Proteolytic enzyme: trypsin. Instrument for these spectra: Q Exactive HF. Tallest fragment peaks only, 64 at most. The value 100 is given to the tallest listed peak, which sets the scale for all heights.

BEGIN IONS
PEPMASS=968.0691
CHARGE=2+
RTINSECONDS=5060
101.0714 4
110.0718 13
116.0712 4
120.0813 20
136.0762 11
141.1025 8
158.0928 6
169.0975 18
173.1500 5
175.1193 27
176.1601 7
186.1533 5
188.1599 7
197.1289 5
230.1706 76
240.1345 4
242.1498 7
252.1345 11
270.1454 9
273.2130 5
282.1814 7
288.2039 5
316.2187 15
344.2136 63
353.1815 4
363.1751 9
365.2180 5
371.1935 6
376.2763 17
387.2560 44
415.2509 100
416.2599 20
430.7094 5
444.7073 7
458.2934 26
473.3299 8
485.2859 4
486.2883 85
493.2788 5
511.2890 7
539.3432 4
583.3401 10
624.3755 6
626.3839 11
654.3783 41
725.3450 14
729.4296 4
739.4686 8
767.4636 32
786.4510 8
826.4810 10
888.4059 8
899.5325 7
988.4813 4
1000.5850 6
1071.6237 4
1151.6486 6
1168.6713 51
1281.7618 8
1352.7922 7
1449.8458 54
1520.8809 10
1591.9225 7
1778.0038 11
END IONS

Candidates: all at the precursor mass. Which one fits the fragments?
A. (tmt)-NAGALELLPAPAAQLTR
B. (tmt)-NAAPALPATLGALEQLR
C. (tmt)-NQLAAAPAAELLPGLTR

B, which is (tmt)-NAAPALPATLGALEQLR. Matched ions (b and y): 5 for A, 20 for B and 4 for C.

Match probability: 99%
Assignments: 101.07 (immonium Q), 141.10 (int AP-CO), 158.09 (y1-NH3+), 169.10 (int AP), 175.12 (y1+), 230.17 (tag ion), 240.13 (int AAP), 242.15 (int QL), 252.13 (int PAT-H2O), 270.15 (int PAT), 282.18 (int PAL), 288.20 (y2+), 316.22 (a1+), 344.21 (b1+), 353.18 (int LEQ-H2O), 371.19 (int LEQ), 387.26 (a2+), 415.25 (b2+), 416.26 (y3+), 458.29 (a3+), 486.29 (b3+), 511.29 (int PATLGA), 583.34 (b4+), 626.38 (a5+), 654.38 (b5+), 729.43 (y6+), 739.47 (a6+), 767.46 (b6+), 786.45 (y7+), 899.53 (y8+), 1000.59 (y9+), 1071.62 (y10+), 1151.65 (y11-NH3+), 1168.67 (y11+), 1281.76 (y12+), 1352.79 (y13+), 1449.85 (y14+), 1520.88 (y15+), 1591.92 (y16+)